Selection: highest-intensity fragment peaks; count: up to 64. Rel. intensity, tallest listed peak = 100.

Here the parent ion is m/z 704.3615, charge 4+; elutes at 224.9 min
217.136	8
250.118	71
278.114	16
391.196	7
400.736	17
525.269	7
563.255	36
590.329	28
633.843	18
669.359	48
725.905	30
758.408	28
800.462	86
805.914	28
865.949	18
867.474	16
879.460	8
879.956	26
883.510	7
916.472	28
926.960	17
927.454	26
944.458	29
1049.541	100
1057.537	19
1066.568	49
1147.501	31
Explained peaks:
867.474,y7
1066.568,y10 +GAA
590.329,y11++ +L
633.843,y12++ +S
669.359,y13++ +A
725.905,y14++ +L
805.914,y15++ +C(cam)
879.460,y16++ +F
563.255,b4
944.458,b8
1057.537,b9 +L
1049.541,y10-NH3
525.269,y10-NH3++
865.949,b15-H2O++
Ranking:
- YRDQPLNGLFC(cam)LASLGAAHEALLER 90%
PTMs: carbamidomethylation on C11 | Calculated mass: 2813.4283 Da | Error: -4.0 ppm | Matched intensity: 54% | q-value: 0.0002 | Protein match: phosphoenolpyruvate--protein phosphotransferase (fruB, Q88PQ5) | Location: 224-248 | Protein's organism: Pseudomonas putida | Precursor neutral mass: 2813.417 Da

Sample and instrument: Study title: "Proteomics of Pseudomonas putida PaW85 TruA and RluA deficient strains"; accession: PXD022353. Sample source (organism): Pseudomonas putida KT2440. Recorded for this sample: strain: PaW85 (KT2440 isogenic); material: whole cells; genotype: wild type; medium: M9 glucose + casamino acids; time: mid-log phase. Digested with trypsin. The spectra were recorded on LTQ Orbitrap XL.